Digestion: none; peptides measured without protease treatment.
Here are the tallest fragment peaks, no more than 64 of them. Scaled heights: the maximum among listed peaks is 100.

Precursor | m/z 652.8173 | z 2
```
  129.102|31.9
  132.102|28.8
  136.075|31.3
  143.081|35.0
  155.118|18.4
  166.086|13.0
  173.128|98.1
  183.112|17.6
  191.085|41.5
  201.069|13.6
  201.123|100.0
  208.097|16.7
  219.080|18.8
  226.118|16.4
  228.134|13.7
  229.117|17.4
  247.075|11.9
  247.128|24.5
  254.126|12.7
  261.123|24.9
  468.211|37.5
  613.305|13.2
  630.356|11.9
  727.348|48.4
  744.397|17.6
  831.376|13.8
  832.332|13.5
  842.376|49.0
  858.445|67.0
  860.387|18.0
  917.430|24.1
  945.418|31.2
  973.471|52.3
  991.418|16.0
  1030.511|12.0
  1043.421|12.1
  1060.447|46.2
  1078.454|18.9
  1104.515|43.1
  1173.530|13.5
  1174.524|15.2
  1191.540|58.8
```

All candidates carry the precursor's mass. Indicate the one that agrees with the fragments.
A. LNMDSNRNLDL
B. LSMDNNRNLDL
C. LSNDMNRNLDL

It is B, LSMDNNRNLDL. b and y ion matches: 9 for A, 12 for B and 10 for C.

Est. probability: 99%
Ions assigned: [(132.102, "y1"), (173.128, "a2"), (183.112, "b2-H2O"), (191.085, "internal SM-CO"), (201.069, "internal SM-H2O"), (201.123, "b2"), (219.080, "internal SM"), (228.134, "internal NL"), (229.117, "y2-H2O"), (247.075, "internal MD"), (247.128, "y2"), (630.356, "y5"), (744.397, "y6"), (831.376, "b7"), (858.445, "y7"), (917.430, "a8"), (945.418, "b8"), (973.471, "y8"), (1104.515, "y9"), (1173.530, "b10"), (1174.524, "y10-NH3"), (1191.540, "y10")]